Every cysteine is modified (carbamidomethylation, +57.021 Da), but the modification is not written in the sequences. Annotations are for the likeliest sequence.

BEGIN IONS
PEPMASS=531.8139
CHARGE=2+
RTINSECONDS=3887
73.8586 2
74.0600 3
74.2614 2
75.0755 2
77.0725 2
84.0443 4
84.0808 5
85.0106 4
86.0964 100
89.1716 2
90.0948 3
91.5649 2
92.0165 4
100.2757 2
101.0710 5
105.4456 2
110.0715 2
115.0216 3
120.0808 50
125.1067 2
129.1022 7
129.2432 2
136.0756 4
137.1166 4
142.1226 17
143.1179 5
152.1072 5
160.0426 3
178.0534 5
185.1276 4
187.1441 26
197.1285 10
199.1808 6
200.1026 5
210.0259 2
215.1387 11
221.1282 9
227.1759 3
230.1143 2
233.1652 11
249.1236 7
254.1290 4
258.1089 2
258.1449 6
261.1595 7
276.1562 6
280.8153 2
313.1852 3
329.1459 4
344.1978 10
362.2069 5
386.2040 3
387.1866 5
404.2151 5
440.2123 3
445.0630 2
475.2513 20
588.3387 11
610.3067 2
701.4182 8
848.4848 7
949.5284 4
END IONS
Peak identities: immonium T (74.0600), immonium E-H2O (84.0443), immonium K-NH3 (84.0808), immonium L/I (86.0964), immonium Q (101.0710), immonium F (120.0808), y1-H2O (129.1022), int IA (185.1276), a2 (187.1441), b2-H2O (197.1285), int LI-CO (199.1808), int AQ (200.1026), b2 (215.1387), int TF-CO (221.1282), int LI (227.1759), int QE-CO (230.1143), int FL-CO (233.1652), int TF (249.1236), int QE (258.1089), y2-H2O (258.1449), int FL (261.1595), y2 (276.1562), int IAQ (313.1852), int AQE (329.1459), b3-H2O (344.1978), b3 (362.2069), y3-H2O (386.2040), y3-NH3 (387.1866), y3 (404.2151), y4 (475.2513), y5 (588.3387), y6 (701.4182), y7 (848.4848), y8 (949.5284)
Sequence: ITFLIAQEK - 0.99
Modified residues: none; Formula: C50H83N11O14; Precursor error: +1.1 ppm; Explained intensity: 80%; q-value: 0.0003; From protein: Acetyl-CoA carboxylase 2 (ACACB, O00763); Position in protein: 1461-1469; Taxon: Homo sapiens; Precursor neutral mass: 1061.613 Da

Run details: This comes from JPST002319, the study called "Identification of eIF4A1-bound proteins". The analysed material came from Homo sapiens. The peptides result from digestion with trypsin. MS/MS acquired on Q Exactive.